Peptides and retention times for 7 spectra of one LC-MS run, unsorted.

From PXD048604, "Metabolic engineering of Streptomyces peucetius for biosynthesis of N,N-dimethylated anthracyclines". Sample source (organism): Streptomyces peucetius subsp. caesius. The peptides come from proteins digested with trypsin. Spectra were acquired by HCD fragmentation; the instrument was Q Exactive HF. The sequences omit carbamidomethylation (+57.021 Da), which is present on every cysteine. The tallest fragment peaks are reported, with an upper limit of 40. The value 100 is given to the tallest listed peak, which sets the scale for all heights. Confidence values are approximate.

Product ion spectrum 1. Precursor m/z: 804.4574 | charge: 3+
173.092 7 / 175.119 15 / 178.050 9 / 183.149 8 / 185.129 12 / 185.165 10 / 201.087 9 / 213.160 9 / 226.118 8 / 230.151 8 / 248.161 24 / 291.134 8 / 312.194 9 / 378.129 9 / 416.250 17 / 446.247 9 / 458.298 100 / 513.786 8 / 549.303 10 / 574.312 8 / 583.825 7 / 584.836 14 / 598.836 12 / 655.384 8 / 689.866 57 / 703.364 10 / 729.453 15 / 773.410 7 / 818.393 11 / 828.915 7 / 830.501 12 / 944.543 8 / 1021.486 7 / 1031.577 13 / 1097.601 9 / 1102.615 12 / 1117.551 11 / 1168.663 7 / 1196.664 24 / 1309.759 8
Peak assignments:
- y2 +TK, 248.161
- y4 +PI, 458.298
- y7 +SAI, 729.453
- y8 +T, 830.501
- y9 +N, 944.543
- y10 +S, 1031.577
- y11 +A, 1102.615
- b2 +AL, 185.129
- b9(2+), 513.786
- b10 +A, 1097.601
- b10(2+), 549.303
- b11 +V, 1196.664
- b11(2+), 598.836
- b12 +L, 1309.759
- b12(2+), 655.384
- y2-H2O, 230.151
- b6-NH3(2+), 312.194
- LV-CO internal, 185.165
- LV internal, 213.160
Rank 1: ALDKLVRDDAVLASNTSAIPITK
Confidence in the match: 99%
Alternatives: none close
Eluted at 48.0 min

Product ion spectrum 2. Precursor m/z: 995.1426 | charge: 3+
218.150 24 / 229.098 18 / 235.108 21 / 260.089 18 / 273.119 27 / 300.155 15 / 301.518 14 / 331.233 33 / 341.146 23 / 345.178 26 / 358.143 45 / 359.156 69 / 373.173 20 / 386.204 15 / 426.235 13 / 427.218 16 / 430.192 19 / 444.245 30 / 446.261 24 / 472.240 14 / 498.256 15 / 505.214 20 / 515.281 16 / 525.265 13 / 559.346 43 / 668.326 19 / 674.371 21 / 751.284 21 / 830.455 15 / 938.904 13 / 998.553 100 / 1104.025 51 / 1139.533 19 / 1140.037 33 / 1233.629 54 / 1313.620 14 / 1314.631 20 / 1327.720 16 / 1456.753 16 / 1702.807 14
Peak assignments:
- y2 +AK, 218.150
- y3 +I, 331.233
- y4 +D, 446.261
- y5 +I, 559.346
- y6 +D, 674.371
- y8 +GV, 830.455
- y10 +PA, 998.553
- y13 +SNK, 1327.720
- y14 +E, 1456.753
- y16 +MD, 1702.807
- y20(2+), 1104.025
- y21(2+) +A, 1139.533
- b4, 359.156
- b5 +I, 472.240
- b4-H2O, 341.146
- b6-H2O, 525.265
- a5, 444.245
- PM internal, 229.098
- AY internal, 235.108
- GSD internal, 260.089
- DIA internal, 300.155
- PME internal, 358.143
- GSDI internal, 373.173
- PMEF internal, 505.214
- y21(2+) M+1, 1140.037
Rank 1: VGSDIAYAPMEFMDESNKPAGVDIDIAK
Confidence in the match: 99%
Alternatives: none close
Eluted at 61.1 min

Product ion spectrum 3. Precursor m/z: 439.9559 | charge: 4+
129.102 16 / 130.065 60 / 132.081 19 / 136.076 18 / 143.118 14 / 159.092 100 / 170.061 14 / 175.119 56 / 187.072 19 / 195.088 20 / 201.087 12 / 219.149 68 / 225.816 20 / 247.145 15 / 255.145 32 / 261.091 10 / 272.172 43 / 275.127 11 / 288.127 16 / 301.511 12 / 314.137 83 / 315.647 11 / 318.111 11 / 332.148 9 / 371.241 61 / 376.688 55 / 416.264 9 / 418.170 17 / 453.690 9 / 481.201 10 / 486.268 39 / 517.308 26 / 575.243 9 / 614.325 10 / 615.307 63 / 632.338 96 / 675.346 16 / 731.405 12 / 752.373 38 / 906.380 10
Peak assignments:
- y1 +R, 175.119
- y2 +P, 272.172
- y3 +V, 371.241
- y4 +D, 486.268
- y5 +E, 615.307
- y6 +H, 752.373
- y6(2+), 376.688
- b2 +GH, 195.088
- b3 +H, 332.148
- b5 +WG, 575.243
- b5(2+), 288.127
- b7(2+) +ME, 418.170
- b8 +A, 906.380
- b8(2+), 453.690
- y2-NH3, 255.145
- b3-H2O, 314.137
- EA internal, 201.087
- ME internal, 261.091
- HH internal, 275.127
- GME internal, 318.111
- imm. W, 159.092
Rank 1: GHHWGMEAVHEDVPR
Confidence in the match: 99%
Alternatives: none close
Eluted at 29.7 min

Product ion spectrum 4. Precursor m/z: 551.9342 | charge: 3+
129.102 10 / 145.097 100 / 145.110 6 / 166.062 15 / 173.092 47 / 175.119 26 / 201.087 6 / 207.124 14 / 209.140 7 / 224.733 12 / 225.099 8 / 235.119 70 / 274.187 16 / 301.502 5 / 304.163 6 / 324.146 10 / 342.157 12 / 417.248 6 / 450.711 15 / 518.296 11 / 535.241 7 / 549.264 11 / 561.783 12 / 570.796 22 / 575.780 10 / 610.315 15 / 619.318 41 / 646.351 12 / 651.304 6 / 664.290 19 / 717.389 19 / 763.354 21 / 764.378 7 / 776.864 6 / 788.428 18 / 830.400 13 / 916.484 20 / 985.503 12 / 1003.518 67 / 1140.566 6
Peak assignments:
- y1 +R, 175.119
- y2 +E, 304.163
- y3 +L, 417.248
- y4 +T, 518.296
- y5 +Q, 646.351
- y6 +A, 717.389
- y7 +A, 788.428
- y8 +Q, 916.484
- y9 +S, 1003.518
- y10 +H, 1140.566
- y10(2+), 570.796
- y11(2+) +P, 619.318
- y14(2+) +AED, 776.864
- b2 +TA, 173.092
- y9-H2O, 985.503
- y10-H2O(2+), 561.783
- y11-H2O(2+), 610.315
- a2, 145.097
- AE internal, 201.087
- PH-CO internal, 207.124
- HS internal, 225.099
- PH internal, 235.119
Rank 1: TAEDPHSQAAQTLER
Confidence in the match: 99%
Alternatives: none close
Probable co-eluting peptide: GFHVDSETGR/2 at m/z 552.76, with b3 342.157, y5 549.264, y6 664.290, y7 763.354
Eluted at 22.4 min

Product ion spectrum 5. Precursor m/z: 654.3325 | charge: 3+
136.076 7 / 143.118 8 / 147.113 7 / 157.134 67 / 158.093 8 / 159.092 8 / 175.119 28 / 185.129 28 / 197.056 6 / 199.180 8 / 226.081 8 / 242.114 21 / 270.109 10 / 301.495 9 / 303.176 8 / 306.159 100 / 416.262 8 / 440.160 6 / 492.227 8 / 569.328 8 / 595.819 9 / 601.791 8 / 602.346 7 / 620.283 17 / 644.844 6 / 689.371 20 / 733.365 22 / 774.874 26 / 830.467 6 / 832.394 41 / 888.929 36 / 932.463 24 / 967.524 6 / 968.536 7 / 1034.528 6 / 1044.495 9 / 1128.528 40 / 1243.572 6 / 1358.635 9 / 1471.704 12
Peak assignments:
- y1 +R, 175.119
- y2 +M, 306.159
- y4 +AD, 492.227
- y5 +Q, 620.283
- y6 +I, 733.365
- y9 +TTV, 1034.528
- y10(2+) +R, 595.819
- y13(2+) +END, 774.874
- y14(2+) +D, 832.394
- y15(2+) +L, 888.929
- b2 +AL, 185.129
- y1-NH3, 158.093
- a2, 157.134
Rank 1: ALLDENDRTTVIQADMR
Confidence in the match: 99%
Alternatives: none close
Eluted at 41.0 min

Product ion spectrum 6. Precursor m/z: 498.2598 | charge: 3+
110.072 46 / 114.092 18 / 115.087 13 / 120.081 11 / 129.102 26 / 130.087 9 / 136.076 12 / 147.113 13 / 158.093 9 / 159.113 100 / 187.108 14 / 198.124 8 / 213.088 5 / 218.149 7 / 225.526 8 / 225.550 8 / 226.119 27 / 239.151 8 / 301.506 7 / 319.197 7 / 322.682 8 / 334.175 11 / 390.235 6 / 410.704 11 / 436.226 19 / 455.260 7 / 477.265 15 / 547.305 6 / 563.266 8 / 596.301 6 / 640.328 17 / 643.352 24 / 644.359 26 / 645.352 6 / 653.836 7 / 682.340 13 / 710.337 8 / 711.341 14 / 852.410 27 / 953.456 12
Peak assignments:
- y1 +K, 147.113
- y2 +A, 218.149
- y3 +T, 319.197
- y4 +A, 390.235
- y5 +S, 477.265
- y6 +Y, 640.328
- y8 +PD, 852.410
- y9 +T, 953.456
- y12(2+) +PQK, 653.836
- y12(3+), 436.226
- b2 +SV, 187.108
- y1-H2O, 129.102
- y1-NH3, 130.087
- y11-H2O(2+), 596.301
- a2, 159.113
- PQ-CO internal, 198.124
- PD internal, 213.088
- PQ internal, 226.119
- PQKT internal, 455.260
- imm. Y, 136.076
Rank 1: SVPQKTPDYSATAK
Confidence in the match: 99%
Alternatives: none close
Eluted at 21.2 min

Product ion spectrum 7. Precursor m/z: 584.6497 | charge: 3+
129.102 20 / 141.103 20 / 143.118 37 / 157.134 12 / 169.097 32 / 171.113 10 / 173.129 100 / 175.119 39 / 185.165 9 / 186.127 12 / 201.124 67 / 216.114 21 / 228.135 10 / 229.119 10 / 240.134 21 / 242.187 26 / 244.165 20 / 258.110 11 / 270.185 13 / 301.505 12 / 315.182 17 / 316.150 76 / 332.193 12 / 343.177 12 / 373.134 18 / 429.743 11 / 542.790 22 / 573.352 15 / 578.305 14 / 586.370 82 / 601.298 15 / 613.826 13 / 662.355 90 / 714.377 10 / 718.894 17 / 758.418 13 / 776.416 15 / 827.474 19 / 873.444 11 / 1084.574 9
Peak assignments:
- y1 +R, 175.119
- y4 +EIR, 573.352
- y7(2+) +GLD, 429.743
- y9 +PE, 1084.574
- y9(2+), 542.790
- y10(2+) +A, 578.305
- y11(2+) +A, 613.826
- y12(2+) +P, 662.355
- y13(2+) +L, 718.894
- y14(2+) +D, 776.416
- b2 +SL, 201.124
- b3 +D, 316.150
- a2, 173.129
- PA-CO internal, 141.103
- GL-CO internal, 143.118
- PA internal, 169.097
- GL internal, 171.113
- LD internal, 229.119
- PAA internal, 240.134
Rank 1: SLDLPAAPEGLDEIRR
Confidence in the match: 99%
Alternatives: none close
Eluted at 48.1 min